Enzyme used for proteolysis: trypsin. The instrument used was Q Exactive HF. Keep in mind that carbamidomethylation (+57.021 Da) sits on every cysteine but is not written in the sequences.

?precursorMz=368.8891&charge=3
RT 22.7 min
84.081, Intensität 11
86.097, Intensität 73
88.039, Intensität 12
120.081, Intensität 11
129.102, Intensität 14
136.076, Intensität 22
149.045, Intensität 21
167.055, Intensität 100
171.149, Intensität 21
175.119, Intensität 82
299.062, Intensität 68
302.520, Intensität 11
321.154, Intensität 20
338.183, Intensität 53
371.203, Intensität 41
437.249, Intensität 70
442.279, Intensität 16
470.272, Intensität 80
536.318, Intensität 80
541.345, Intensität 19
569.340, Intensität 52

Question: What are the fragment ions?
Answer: 88.039: Imm-D, 120.081: b2-NH3 2+, 136.076: Imm-Y, 175.119: y1, 321.154: y2-NH3, 338.183: y2, 371.203: b3, 437.249: y3, 442.279: a4, 470.272: b4, 536.318: y4, 541.345: a5, 569.340: b5

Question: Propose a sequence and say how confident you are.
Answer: VRDVVVVYR - high

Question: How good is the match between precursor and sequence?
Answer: Taking 368.8890 as the calculated m/z, the error equals +0.3 ppm.

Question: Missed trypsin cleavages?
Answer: Cleavage did not occur after R2; the total is 1.